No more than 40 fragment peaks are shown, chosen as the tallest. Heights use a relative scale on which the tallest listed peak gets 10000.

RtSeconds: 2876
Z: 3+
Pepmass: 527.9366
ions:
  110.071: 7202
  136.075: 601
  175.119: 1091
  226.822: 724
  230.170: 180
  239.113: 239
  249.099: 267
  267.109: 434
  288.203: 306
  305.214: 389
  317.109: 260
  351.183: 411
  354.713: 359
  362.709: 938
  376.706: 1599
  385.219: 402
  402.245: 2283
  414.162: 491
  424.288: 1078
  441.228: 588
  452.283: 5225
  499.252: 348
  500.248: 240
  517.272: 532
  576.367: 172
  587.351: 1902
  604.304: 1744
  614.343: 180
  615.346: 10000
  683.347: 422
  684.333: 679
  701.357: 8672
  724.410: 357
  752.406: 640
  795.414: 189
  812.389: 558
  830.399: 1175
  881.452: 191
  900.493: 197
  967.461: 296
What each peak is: 615.35: b2; 701.36: y6; 110.07: imm(H); 452.28: b1; 402.25: y3; 587.35: a2; 604.30: y5; 376.71: b3²⁺; 830.40: y7; 175.12: y1; 424.29: a1; 684.33: y6-NH3; 752.41: b3; 136.08: imm(Y); 441.23: b4²⁺; 812.39: y7-H2O; 517.27: y4; 414.16: int PSDN; 267.11: int HE; 683.35: y6-H2O; 351.18: y6²⁺; 385.22: y3-NH3; 305.21: cleaved tag; 724.41: a3; 288.20: y2; 967.46: y8; 249.10: int HE-H2O; 317.11: int SDN; 500.25: y4-NH3; 239.11: int HE-CO; 881.45: b4
Peptide candidates:
1. [TMTpro]-FYHEPSDNLR (99%)
Modifications: a TMTpro tag on the N-terminus | Monoisotopic mass: 1580.7908 Da | Mass error: -1.8 ppm | Intensity explained: 94% | Bond coverage: 9 of 9 | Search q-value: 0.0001 | Precursor neutral mass: 1580.788 Da | Order not fixed by the main ion series: none

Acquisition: Protease for the digest: trypsin. Acquisition was done on Orbitrap Fusion Lumos.